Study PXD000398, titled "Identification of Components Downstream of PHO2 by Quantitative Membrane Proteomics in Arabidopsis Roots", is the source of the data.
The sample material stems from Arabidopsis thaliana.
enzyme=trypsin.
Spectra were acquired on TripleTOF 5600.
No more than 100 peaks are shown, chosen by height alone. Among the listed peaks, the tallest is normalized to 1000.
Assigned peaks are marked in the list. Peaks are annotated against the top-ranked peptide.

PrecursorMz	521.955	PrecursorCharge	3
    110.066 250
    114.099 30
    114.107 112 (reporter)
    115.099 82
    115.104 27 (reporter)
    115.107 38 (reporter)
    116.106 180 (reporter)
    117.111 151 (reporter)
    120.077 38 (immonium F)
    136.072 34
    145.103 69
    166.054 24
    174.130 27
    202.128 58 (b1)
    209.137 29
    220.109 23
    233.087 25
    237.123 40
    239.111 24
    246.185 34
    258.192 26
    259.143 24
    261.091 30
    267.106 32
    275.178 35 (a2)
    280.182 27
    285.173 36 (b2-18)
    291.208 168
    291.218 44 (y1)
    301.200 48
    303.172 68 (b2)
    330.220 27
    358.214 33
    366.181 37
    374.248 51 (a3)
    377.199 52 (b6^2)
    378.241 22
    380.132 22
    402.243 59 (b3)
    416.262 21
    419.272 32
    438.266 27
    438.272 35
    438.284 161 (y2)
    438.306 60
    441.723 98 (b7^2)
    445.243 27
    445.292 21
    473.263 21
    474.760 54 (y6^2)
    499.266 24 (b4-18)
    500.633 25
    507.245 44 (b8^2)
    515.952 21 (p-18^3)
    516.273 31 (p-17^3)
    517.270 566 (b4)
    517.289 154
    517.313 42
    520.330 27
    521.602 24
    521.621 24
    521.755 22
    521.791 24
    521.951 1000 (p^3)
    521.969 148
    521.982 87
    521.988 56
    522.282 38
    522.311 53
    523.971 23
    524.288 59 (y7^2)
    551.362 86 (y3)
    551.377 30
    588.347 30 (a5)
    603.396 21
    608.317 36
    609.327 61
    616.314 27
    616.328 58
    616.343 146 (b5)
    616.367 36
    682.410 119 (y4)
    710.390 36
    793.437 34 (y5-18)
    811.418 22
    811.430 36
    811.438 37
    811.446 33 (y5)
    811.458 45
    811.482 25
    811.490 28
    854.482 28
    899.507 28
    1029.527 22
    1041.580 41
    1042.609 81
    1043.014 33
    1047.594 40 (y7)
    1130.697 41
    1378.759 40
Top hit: (+144.10)-GTVDVHEMLFK(+144.10) (confident)
Formula: C65[13C]6H114N16[15N]2O19S; Theoretical neutral mass: 1562.8370 Da; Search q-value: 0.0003; Precursor neutral mass: 1562.843 Da; Order not shown by the fragments: none